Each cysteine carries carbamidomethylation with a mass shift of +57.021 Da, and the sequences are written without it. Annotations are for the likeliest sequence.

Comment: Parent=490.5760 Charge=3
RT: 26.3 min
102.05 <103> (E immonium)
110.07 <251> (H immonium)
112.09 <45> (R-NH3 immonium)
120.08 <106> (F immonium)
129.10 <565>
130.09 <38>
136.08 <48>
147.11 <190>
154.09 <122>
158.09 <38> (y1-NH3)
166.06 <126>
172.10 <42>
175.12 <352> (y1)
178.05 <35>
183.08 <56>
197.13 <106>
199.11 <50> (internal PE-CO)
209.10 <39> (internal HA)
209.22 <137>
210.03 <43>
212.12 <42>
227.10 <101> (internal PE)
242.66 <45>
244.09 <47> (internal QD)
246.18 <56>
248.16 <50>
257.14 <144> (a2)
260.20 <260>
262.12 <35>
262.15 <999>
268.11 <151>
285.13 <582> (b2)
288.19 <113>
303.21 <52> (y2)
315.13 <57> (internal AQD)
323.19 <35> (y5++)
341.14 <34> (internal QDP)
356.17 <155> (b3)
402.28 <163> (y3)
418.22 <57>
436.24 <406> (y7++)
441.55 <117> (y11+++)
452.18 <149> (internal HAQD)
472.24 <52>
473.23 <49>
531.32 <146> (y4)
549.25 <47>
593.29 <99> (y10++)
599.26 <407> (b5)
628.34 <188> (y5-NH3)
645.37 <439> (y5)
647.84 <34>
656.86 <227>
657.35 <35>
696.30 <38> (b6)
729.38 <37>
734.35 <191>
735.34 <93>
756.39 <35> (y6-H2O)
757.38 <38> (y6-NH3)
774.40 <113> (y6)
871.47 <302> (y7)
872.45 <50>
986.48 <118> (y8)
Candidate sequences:
- FHAQDPENEVKR, confident, 99%
Mods: none
Molecular formula: C63H96N20O21
Matched intensity: 55%
Backbone bonds with an ion: 11 of 11
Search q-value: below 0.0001
Source protein: Glycosyl transferase (RAM_01205, A0A9R0NQH6)
Protein positions: 232-243
Organism: Amycolatopsis mediterranei

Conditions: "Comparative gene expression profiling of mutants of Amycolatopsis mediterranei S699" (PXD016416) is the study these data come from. The sample comes from Amycolatopsis mediterranei S699. Sample conditions: material: cells. Digested with trypsin. The instrument was Q Exactive.